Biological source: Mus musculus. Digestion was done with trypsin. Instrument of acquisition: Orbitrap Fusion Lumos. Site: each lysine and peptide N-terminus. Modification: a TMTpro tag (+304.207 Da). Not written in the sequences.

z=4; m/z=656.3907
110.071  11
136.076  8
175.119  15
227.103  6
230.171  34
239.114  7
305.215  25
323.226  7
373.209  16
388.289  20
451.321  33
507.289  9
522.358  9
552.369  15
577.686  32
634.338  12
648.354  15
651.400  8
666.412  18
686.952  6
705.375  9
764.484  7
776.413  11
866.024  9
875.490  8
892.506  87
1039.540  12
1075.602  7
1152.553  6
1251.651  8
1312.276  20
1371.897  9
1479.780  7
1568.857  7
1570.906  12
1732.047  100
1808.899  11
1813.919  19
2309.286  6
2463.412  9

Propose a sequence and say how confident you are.
1. W[Oxidation]KKPFDPENTK, 90%

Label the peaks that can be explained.
tag ion 305.215
y1 451.321
b1 507.289
y2 552.369
b6+++ 577.686
y3 666.412
b6++ 866.024
y5-NH3 875.490
y5 892.506
y8 1251.651
b3 1371.897

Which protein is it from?
Alpha-1-antitrypsin 1-5 (Serpina1e, Q00898), residues 212 to 222.

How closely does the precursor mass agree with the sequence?
Calculated m/z: 656.3904; error: +0.5 ppm.

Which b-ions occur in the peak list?
b1, b3 and b6.